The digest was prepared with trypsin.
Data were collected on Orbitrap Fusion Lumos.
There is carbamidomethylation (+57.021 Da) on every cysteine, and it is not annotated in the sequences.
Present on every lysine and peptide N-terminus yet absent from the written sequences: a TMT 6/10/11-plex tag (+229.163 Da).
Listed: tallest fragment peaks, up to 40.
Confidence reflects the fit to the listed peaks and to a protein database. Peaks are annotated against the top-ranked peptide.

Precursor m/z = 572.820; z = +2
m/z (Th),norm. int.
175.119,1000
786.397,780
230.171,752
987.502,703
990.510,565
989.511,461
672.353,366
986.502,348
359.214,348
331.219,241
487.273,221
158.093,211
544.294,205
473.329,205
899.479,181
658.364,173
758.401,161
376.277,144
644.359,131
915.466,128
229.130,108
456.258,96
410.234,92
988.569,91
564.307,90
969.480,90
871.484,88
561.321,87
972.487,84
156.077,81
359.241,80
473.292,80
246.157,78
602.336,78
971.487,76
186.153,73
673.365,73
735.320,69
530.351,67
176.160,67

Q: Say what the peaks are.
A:
y1 175.119
y2 246.157
y3 359.241
y6 658.364
b1 359.214
b2 487.273
b3 544.294
b4 672.353
b5 786.397
b6 899.479
y1-NH3 158.093
y2-NH3 229.130
y4-NH3 456.258
a1 331.219
a4 644.359
a5 758.401
a6 871.484
p-NH3^2 564.307
cleaved tag 230.171

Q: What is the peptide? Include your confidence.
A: EQGQNLAR (confidence 0.99)

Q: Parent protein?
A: Ras-related protein Rap-1A (Rap1a, P62835), residues 129 to 136 (shared; other genes: 2).

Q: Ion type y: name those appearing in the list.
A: y1, y2, y3 and y6.

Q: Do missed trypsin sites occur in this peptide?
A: Missed sites: 0.

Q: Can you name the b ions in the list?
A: b1, b2, b3, b4, b5 and b6.